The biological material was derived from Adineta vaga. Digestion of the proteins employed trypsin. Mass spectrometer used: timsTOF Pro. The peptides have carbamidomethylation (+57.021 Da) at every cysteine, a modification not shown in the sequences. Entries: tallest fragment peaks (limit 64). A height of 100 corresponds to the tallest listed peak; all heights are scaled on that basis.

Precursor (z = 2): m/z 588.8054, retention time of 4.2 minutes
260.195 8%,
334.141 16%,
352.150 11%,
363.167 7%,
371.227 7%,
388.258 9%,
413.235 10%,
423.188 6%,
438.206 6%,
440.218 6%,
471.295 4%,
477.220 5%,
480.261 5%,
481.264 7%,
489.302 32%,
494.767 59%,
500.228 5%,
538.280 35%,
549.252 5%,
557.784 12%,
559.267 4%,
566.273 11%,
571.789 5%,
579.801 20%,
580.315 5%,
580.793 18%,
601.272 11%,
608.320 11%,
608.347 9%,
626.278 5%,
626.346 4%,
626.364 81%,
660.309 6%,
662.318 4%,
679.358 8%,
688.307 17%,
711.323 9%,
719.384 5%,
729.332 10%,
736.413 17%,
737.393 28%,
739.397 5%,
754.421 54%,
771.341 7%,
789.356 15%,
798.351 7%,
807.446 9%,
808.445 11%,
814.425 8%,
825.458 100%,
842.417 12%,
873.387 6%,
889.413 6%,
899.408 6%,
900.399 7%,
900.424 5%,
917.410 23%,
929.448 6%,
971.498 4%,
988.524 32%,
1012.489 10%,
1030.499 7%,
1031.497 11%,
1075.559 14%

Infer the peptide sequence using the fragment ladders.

The neutral mass is 1175.596 Da for the 2+ precursor at m/z 588.8054.

y series, C-terminal end first, starting from the mass of water plus a proton (19.018):
y2 260.195: +241.177 = a gap that could be K + L/I
y3 388.258: +128.063 = Q
y4 489.302: +101.044 = T
y5 626.364: +137.062 = H
y6 754.421: +128.057 = Q
y7 825.458: +71.037 = A
y8 988.524: +163.066 = Y
y9 1075.559: +87.035 = S
From the end of the y ladder to the whole peptide (MH+): 101.04 = T

With a proton (1.007) as the starting point, the b ladder from the N-terminus reads:
b ion 352.150: +351.143 = an unread stretch
b ion 423.188: +71.038 = A
b ion 688.307: +265.119 = a gap that could be H + Q
b ion 789.356: +101.049 = T
b ion 917.410: +128.054 = Q
b ion 1030.499: +113.089 = L/I
Step from the last b ion to MH+ less water: 128.09 = K

The matching peptide is TSYAQHTQIK; 1175.593 Da is its calculated mass. Caveat: nothing in these steps tells L from I.

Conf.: 0.99
Assigned peaks:
mz,ion
260.20,y2
334.14,b3-H2O
352.15,b3
363.17,int(YAQ)
371.23,y3-NH3
388.26,y3
413.24,y7 2+
423.19,b4
471.30,y4-H2O
480.26,int(HTQI)
489.30,y4
494.77,y8 2+
500.23,int(YAQH)
538.28,y9 2+
579.80,precursor-H2O 2+
608.35,y5-H2O
626.36,y5
660.31,a6
688.31,b6
736.41,y6-H2O
737.39,y6-NH3
754.42,y6
771.34,b7-H2O
789.36,b7
807.45,y7-H2O
808.45,y7-NH3
825.46,y7
889.41,a8
899.41,b8-H2O
900.40,b8-NH3
917.41,b8
971.50,y8-NH3
988.52,y8
1012.49,b9-H2O
1030.50,b9
1075.56,y9